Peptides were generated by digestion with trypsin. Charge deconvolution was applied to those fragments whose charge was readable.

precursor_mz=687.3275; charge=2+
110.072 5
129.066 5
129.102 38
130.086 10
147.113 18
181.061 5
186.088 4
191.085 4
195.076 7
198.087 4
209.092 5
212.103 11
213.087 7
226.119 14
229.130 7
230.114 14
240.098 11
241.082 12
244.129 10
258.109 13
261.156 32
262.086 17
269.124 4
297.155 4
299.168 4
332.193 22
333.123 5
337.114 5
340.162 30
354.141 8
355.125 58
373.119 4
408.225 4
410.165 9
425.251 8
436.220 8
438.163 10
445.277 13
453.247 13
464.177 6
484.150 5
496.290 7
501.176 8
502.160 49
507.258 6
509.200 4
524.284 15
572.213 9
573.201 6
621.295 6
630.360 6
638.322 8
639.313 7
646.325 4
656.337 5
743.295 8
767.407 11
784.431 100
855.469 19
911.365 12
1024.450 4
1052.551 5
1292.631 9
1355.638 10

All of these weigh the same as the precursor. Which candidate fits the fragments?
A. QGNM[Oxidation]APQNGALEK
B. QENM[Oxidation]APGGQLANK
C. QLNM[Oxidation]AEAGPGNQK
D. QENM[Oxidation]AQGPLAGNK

B: QENM[Oxidation]APGGQLANK. Matched b and y ions stand at 2 for A, 8 for B, 2 for C and 5 for D.

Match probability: 99%
Peaks accounted for: y1-H2O 129.10; y1-NH3 130.09; y1 147.11; internal GQ 186.09; internal PGG 212.10; internal APG 226.12; a2 230.11; b2-H2O 240.10; b2-NH3 241.08; y2-NH3 244.13; b2 258.11; y2 261.16; internal NM[Oxidation] 262.09; y3 332.19; internal NM[Oxidation]A 333.12; internal PGGQ 340.16; b3-H2O 354.14; b3-NH3 355.13; y4 445.28; internal PGGQL 453.25; b4-H2O 501.18; b4-NH3 502.16; internal PGGQLA 524.28; b5-H2O 572.21; b5-NH3 573.20; y6 630.36; y8-NH3 767.41; y8 784.43; y9 855.47; b9-H2O 911.37; b10-H2O 1024.45; y11-CH4SO 1052.55